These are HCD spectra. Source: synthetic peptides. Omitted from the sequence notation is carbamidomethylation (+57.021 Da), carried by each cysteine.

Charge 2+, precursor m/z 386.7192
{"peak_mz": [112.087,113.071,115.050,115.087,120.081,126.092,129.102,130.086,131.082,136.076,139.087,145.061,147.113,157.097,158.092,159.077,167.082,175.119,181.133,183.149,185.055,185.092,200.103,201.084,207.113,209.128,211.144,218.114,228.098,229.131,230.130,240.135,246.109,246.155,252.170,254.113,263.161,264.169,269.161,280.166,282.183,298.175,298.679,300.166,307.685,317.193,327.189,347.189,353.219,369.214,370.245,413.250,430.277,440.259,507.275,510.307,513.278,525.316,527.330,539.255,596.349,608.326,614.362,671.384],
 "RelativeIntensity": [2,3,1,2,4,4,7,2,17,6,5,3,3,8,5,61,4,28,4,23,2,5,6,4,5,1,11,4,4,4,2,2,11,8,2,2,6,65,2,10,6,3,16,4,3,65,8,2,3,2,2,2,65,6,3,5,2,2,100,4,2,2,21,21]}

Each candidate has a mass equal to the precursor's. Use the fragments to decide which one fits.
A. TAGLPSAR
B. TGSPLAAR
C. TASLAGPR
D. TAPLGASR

B (TGSPLAAR).

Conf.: confident
Peaks accounted for:
* 112.087 = Imm-R-NH3
* 131.082 = a2
* 145.061 = int. GS
* 157.097 = int. SP-CO
* 158.092 = y1-NH3
* 159.077 = b2
* 167.082 = int. SP-H2O
* 175.119 = y1
* 183.149 = int. PL-CO
* 185.092 = int. SP
* 211.144 = int. PL
* 218.114 = a3
* 228.098 = b3-H2O
* 229.131 = y2-NH3
* 246.109 = b3
* 246.155 = y2
* 264.169 = y5²⁺
* 280.166 = int. SPL-H2O
* 282.183 = int. PLA
* 298.175 = int. SPL
* 298.679 = y6-H2O²⁺
* 300.166 = y3-NH3
* 307.685 = y6²⁺
* 317.193 = y3
* 327.189 = y7-H2O²⁺
* 353.219 = int. PLAA
* 369.214 = int. SPLA
* 413.250 = y4-NH3
* 430.277 = y4
* 510.307 = y5-NH3
* 527.330 = y5
* 596.349 = y6-H2O
* 614.362 = y6
* 671.384 = y7